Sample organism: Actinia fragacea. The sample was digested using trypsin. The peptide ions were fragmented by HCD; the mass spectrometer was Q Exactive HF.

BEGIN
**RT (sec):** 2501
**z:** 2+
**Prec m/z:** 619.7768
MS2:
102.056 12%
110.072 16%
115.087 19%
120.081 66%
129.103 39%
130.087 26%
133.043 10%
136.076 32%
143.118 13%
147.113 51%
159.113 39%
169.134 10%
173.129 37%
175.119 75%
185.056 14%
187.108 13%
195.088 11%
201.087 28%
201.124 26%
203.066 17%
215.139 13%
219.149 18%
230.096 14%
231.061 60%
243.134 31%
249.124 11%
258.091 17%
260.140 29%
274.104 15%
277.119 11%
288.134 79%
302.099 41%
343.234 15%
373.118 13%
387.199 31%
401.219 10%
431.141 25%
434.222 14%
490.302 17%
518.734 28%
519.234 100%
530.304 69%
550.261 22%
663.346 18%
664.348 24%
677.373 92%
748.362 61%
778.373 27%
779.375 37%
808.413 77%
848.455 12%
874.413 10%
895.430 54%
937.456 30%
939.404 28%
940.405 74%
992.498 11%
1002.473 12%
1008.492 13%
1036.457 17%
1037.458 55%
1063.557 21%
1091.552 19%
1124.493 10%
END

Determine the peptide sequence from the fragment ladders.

The precursor sits at m/z 619.7768 with charge 2+, so the neutral mass is 1237.539 Da.

y series, C-terminal residue first, counted from water plus a proton (19.018):
y1 175.119: +156.101 = R
y(n) 530.304: +355.185 = residues left unassigned
y(n) 677.373: +147.069 = F
y(n) 808.413: +131.040 = M
y(n) 937.456: +129.043 = E
y(n) 1008.492: +71.036 = A
Difference between MH+ and the last y ion: 230.05 = tentatively D + D

Stepping through the b ions from the N-terminus, beginning from a proton (1.007):
b2 231.061: +230.054 = tentatively D + D
b3 302.099: +71.038 = A
b4 431.141: +129.042 = E

From these steps alone: (230.054 Da)AEMF(355.185 Da)R.

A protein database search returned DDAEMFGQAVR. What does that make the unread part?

230.054 = DD (calculated 230.054)
355.185 = GQAV (calculated 355.186)
Total: 1237.540 Da calculated, 1237.539 Da from the precursor.

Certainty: secure
Explained peaks: 102.06 [imm E], 120.08 [imm F], 175.12 [y_1], 203.07 [a_2], 231.06 [b_2], 274.10 [a_3], 302.10 [b_3], 431.14 [b_4], 530.30 [y_5], 677.37 [y_6], 808.41 [y_7], 937.46 [y_8], 1008.49 [y_9]